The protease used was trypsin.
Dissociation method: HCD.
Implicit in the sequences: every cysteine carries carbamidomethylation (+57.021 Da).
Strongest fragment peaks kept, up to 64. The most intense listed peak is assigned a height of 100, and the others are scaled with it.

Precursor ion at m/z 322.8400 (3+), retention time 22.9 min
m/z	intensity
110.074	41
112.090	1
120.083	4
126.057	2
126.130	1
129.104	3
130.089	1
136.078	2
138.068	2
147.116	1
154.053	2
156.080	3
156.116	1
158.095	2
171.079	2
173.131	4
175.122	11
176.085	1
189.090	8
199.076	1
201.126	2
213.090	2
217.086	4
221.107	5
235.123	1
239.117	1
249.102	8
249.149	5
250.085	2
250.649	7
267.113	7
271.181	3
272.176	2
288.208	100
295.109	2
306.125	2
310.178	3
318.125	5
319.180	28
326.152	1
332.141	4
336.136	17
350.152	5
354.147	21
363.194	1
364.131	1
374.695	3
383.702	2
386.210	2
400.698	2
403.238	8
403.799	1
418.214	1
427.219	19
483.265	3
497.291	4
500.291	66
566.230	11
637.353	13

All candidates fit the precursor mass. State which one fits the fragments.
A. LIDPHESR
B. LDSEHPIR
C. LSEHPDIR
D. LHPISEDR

Selected: C, LSEHPDIR. The matched b and y ions number 2 for A, 3 for B, 10 for C and 2 for D.

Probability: 0.99
Peak labels: y1 +R = 175.12; y2 +I = 288.21; y3 +D = 403.24; y4 +P = 500.29; y4^2 = 250.65; y5 +H = 637.35; y5^2 = 319.18; y6^2 +E = 383.70; y7^2 +S = 427.22; b2 +LS = 201.13; y1-17 = 158.10; y2-17 = 271.18; y3-17 = 386.21; y4-17 = 483.27; y5-18^2 = 310.18; y6-18^2 = 374.70; y7-18^2 = 418.21; a2 = 173.13; internal-SE-28 = 189.09; internal-SE-18 = 199.08; internal-PD = 213.09; internal-SE = 217.09; internal-HP = 235.12; internal-EH-28 = 239.12; internal-EH-18 = 249.10; internal-EH = 267.11; internal-SEH-18 = 336.14; internal-HPD = 350.15; internal-SEH = 354.15; Imm-H = 110.07; Imm-R-17 = 112.09